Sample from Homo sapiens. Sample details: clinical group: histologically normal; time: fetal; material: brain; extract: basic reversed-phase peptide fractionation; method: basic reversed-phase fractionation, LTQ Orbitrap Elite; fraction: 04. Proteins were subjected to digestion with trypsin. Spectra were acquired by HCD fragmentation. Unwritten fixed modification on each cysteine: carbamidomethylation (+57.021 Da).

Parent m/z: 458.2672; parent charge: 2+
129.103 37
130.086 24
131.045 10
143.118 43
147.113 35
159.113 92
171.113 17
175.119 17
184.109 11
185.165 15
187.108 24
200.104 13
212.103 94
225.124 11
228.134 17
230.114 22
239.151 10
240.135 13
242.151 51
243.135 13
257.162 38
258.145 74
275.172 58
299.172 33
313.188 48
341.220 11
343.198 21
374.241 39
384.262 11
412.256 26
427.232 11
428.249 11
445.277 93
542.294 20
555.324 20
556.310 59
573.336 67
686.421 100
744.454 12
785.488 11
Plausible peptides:
- (carb)-SVLQAVQK (60%)
- (carb)-SVIQAVQK (35%)
Neutral mass: 914.520 Da
Peak identities, taking the likeliest candidate:
129.103: y1-H2O+
130.086: y1-NH3+
131.045: b1+
143.118: int AV-CO
147.113: y1+
171.113: int AV
200.104: int QA
212.103: b2-H2O+
228.134: int VQ
230.114: b2+
242.151: int LQ
257.162: y2-H2O+
258.145: y2-NH3+
275.172: y2+
299.172: int QAV
313.188: int LQA
341.220: int VLQ
343.198: b3+
374.241: y3+
412.256: int VLQA
427.232: int QAVQ
428.249: y4-NH3+
445.277: y4+
542.294: b5+
556.310: y5-NH3+
573.336: y5+
686.421: y6+
785.488: y7+